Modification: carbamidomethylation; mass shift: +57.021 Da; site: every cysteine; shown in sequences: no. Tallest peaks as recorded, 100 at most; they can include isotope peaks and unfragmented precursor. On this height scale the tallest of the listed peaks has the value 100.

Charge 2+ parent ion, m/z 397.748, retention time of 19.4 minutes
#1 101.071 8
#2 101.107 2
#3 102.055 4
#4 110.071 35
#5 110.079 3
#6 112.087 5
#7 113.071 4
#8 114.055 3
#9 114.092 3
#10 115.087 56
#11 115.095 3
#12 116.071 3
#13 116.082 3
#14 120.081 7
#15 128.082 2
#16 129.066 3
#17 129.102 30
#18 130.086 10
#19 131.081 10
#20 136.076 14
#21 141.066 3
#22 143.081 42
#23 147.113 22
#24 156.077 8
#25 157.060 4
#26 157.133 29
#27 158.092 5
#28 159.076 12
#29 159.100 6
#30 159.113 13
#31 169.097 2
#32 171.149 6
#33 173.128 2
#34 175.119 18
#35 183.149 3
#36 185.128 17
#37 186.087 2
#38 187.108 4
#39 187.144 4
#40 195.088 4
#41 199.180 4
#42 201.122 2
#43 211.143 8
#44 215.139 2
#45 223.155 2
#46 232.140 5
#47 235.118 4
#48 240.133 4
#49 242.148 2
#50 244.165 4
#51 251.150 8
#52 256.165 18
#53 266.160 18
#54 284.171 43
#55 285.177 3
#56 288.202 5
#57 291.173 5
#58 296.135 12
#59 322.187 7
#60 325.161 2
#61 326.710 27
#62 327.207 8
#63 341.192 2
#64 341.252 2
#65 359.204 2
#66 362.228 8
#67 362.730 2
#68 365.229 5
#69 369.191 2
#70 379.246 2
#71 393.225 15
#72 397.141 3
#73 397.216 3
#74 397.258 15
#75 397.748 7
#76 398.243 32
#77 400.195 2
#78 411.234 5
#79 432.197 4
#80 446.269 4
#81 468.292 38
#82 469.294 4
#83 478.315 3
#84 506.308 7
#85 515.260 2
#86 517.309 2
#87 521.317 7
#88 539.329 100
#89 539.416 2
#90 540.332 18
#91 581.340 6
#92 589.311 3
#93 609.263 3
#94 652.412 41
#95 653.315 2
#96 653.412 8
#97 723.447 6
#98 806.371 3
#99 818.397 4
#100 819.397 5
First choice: AAIAAIHK
Estimated confidence: confident
Mods: none
Formula: C36H63N11O9
Intensity explained: 63%
Bonds covered: 6 of 7
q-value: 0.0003
Marked peaks:
101.107	K immonium
110.071	H immonium
115.087	a2
129.102	y1-18
130.086	y1-17
143.081	b2
147.113	y1
157.133	int(AI-28)
185.128	int(AI)
223.155	int(IH-28)
251.150	int(IH)
256.165	b3
266.160	y2-18
284.171	y2
285.177	y2 isotope
322.187	int(AIH)
326.710	y6^2
362.228	y7^2
362.730	y7^2 isotope
379.246	y3-18
393.225	int(AAIH)
397.748	precursor^2
468.292	y4
469.294	y4 isotope
539.329	y5
540.332	y5 isotope
652.412	y6
653.412	y6 isotope
723.447	y7

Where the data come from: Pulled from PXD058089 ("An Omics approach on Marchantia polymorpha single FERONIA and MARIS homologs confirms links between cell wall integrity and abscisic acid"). The sample was obtained from Marchantia polymorpha. Recorded for this sample: run type: fraction series; material: thallus with rhizoids; pooled conditions: Tak-1, Tak-2, Mpfer-1, Mpmri-1; extract: strong cation exchange fractionation; fraction: SCX fraction 8. Peptides were generated by digestion with trypsin. Spectra were acquired by HCD fragmentation; the instrument was Q Exactive Plus.